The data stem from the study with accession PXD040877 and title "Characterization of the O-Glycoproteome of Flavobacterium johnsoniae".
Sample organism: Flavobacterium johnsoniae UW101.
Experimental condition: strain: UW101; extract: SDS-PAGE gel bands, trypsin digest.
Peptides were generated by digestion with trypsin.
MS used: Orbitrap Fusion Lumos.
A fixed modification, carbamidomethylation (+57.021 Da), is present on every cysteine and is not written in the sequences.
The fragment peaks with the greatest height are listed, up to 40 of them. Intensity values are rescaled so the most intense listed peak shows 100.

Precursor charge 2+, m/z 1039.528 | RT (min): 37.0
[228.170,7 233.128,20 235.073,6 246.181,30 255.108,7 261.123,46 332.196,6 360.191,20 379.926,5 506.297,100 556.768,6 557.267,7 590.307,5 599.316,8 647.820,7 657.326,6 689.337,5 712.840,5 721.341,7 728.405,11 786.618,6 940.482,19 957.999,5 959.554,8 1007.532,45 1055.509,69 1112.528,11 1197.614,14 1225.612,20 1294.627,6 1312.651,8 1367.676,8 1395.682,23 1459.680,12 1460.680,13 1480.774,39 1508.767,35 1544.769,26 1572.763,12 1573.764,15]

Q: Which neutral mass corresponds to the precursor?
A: 2077.041 Da, which is the difference m/z − 1.00728 multiplied by 2.

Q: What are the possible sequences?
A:
* VSLTGRNPDDGISM[Oxidation]IPYVK [99%]

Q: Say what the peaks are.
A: y2-H2O 228.170, internal-PY-CO 233.128, internal-SM[Oxidation] 235.073, y2 246.181, internal-PY 261.123, internal-PYV 360.191, y4 506.297, b11++ 556.768, b11++ isotope 557.267, b13-H2O++ 647.820, b14-H2O++ 721.341, b7 728.405, b9 940.482, y9-CH4SO 959.554, precursor-CH4SO++ 1007.532, b10 1055.509, b11 1112.528, a12 1197.614, b12 1225.612, b13-H2O 1294.627, b13 1312.651, b14-CH4SO 1395.682, b14 1459.680, b14 isotope 1460.680, b15-CH4SO 1508.767, a15 1544.769, b15 1572.763, b15 isotope 1573.764

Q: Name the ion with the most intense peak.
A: The peak at m/z 506.297 is y4: the last 4 residues (PYVK), charge 1+.

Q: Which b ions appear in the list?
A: b7, b9, b10, b11, b12, b13, b14 and b15.